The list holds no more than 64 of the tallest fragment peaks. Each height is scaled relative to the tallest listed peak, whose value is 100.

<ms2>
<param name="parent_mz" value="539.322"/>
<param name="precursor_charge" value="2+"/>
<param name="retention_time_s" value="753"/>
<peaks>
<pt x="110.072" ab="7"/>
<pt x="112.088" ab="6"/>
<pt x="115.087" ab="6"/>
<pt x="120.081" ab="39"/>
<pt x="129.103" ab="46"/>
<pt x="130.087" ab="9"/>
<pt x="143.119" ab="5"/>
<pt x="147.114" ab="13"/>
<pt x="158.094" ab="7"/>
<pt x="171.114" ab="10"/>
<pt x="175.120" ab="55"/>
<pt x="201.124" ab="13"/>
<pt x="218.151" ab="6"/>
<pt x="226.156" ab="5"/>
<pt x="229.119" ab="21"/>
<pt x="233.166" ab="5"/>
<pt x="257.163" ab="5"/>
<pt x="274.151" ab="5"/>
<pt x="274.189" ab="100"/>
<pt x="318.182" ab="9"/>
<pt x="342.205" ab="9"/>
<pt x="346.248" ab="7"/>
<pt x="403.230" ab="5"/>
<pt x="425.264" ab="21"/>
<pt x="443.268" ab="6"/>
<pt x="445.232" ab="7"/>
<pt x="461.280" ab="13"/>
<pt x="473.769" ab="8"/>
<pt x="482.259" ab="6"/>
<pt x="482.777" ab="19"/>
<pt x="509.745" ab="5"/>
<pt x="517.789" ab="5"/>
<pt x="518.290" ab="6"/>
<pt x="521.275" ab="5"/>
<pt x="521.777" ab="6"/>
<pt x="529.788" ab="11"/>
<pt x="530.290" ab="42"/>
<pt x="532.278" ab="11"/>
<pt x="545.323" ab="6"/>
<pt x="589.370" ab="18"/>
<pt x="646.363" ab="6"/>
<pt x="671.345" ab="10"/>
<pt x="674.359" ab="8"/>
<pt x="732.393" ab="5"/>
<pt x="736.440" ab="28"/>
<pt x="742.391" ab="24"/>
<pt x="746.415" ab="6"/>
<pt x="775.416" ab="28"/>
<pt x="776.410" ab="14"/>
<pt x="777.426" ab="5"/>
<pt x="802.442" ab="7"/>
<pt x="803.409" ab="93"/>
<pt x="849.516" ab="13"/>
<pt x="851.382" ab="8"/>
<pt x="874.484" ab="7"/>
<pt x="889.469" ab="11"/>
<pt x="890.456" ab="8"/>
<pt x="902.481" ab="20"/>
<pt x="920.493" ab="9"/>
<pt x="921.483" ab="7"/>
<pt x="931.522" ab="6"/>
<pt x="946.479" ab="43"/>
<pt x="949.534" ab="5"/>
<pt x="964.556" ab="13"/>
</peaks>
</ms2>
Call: LDLFKDKAK
Assignment confidence: 99%
Other candidates: -
Molecular formula: C50H84N12O14 | Calculated mass: 1076.6230 Da | Explained intensity: 32% | Backbone bonds with an ion: 8 of 8 | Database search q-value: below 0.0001 | Protein: ATP-grasp 4 super protein (DEACI_2861, A0A8S0X6B1) | Observed mass: 1076.629 Da
Marked peaks: Imm-F 120.08 | y1-H2O 129.10 | y1-NH3 130.09 | y1 147.11 | a2 201.12 | y2 218.15 | b2 229.12 | b3 342.21 | y3 346.25 | y7(2+) 425.26 | y4-H2O 443.27 | y4 461.28 | y8-H2O(2+) 473.77 | y8(2+) 482.78 | y5 589.37 | b6 732.39 | y6 736.44 | y7 849.52 | b8 931.52 | y8 964.56

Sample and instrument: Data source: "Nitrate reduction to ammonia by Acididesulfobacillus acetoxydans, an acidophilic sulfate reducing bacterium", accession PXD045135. Organism of origin: Acididesulfobacillus acetoxydans. Sample conditions: strain: DSM 29876; material: cells; medium: anoxic basal medium with glycerol and yeast extract; time: mid-exponential phase; treatment: nitrate as electron acceptor (20 mM nitrate). The peptides come from proteins digested with trypsin. These are HCD spectra acquired on Orbitrap Exploris 480.